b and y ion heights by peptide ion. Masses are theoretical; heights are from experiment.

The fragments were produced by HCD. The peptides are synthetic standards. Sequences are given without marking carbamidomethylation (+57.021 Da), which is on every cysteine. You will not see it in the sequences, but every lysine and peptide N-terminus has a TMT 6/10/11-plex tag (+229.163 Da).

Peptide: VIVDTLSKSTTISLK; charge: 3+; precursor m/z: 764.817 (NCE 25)
329.239 250 b1
576.392 250 y3
656.418 500 b4
657.924 250 b8^2
802.487 250 b11^2
819.016 999 y11^2
859.029 250 b12^2
926.064 250 y13^2
982.606 749 y14^2

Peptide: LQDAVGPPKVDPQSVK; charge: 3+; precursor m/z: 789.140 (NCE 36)
343.254 189 b1
376.276 257 y1
471.313 95 b2
475.344 67 y2
562.376 135 y3
586.340 405 b3
657.377 216 b4
682.919 149 b9^2
690.435 27 y4
728.450 81 y9^2
732.453 95 b10^2
756.445 203 b5
776.977 135 y10^2
787.488 972 y5
789.966 999 b11^2
805.488 162 y11^2
813.467 162 b6
855.022 40 y12^2
890.540 95 y13^2
902.514 95 y6
946.038 13 b14^2
948.054 27 y14^2
1001.583 27 y7
1012.083 27 y15^2
1455.894 27 y9
1578.926 27 b11

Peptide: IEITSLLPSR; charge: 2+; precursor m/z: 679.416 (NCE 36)
175.119 340 y1
343.254 350 b1
359.204 270 y3
472.297 579 b2
585.381 270 b3
672.404 140 y6
686.429 160 b4
773.461 779 b5
886.545 999 b6
999.629 539 b7
1015.578 739 y9
1183.714 120 b9

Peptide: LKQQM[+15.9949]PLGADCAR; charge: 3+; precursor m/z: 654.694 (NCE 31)
175.119 240 y1
246.156 30 y2
343.254 130 b1
350.760 140 b2^2
406.187 909 y3
414.789 220 b3^2
430.208 140 y8^2
478.818 809 b4^2
521.214 70 y4
552.336 839 b5^2
592.251 50 y5
600.862 20 b6^2
657.404 180 b7^2
685.915 80 b8^2
700.512 40 b2
721.434 40 b9^2
762.356 130 y7
778.947 589 b10^2
810.413 70 y12^2
828.571 60 b3
859.409 999 y8
894.481 70 b12^2
956.629 60 b4
1006.444 70 y9
1103.665 40 b5
1134.503 30 y10
1262.562 30 y11

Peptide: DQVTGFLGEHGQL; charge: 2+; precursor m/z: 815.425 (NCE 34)
132.102 30 y1
260.160 80 y2
317.182 50 y3
345.197 949 b1
454.241 669 y4
473.256 729 b2
572.324 729 b3
583.283 40 y5
640.305 160 y6
643.330 280 y12^2
657.338 539 b10^2
673.372 410 b4
685.849 539 b11^2
730.393 829 b5
749.878 310 b12^2
753.389 90 y7
877.462 999 b6
957.479 40 y9
990.546 460 b7
1047.567 410 b8
1058.526 30 y10
1176.610 839 b9
1313.669 30 b10

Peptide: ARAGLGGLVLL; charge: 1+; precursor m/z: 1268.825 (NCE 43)
245.186 62 y2
301.207 999 b1
457.308 562 b2
528.346 104 b3
585.367 125 b4
698.451 83 b5
755.473 83 b6
812.494 125 b7
925.578 42 b8
968.625 62 y10
1024.646 83 b9